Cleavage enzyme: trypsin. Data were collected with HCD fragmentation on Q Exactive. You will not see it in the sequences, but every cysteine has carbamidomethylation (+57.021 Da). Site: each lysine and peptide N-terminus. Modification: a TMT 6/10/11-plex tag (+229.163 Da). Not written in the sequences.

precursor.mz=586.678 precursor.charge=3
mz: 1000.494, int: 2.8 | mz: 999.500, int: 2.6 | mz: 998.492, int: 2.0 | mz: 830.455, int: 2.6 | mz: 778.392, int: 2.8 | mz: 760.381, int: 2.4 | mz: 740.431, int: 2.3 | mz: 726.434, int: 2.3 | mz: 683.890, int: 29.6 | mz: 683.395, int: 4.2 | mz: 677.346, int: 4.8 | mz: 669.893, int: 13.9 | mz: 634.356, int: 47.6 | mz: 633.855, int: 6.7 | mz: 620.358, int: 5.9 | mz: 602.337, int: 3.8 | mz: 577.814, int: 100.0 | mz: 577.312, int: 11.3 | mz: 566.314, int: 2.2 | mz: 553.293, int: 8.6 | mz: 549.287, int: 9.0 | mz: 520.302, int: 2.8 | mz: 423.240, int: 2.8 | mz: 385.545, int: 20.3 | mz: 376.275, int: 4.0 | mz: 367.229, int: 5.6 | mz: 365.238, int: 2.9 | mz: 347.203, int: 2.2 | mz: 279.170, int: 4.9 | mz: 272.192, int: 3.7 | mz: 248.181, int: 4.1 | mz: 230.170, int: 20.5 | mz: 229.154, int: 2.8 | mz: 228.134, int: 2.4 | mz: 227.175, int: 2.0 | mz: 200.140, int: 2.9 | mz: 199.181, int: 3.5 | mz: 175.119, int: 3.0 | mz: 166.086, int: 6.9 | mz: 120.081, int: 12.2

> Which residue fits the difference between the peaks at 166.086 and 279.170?
That is a gap of 113.084, so it matches leucine or isoleucine (L/I) (residue mass 113.084).

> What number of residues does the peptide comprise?
Peptide length = 11 residues.

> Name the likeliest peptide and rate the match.
HADKEDLVILF
Conf.: near certain

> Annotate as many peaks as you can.
  120.08 imm(F)
  166.09 y1
  199.18 internal-IL-CO
  227.18 internal-IL
  230.17 tag ion
  279.17 y2
  367.23 b1
  520.30 b5++
  553.29 b3
  577.81 b6++
  602.34 internal-DKE
  634.36 b7++
  683.89 b8++
  740.43 b9++

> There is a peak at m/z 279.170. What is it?
The peak at m/z 279.170 is y2: the last 2 residues (LF), charge 1+.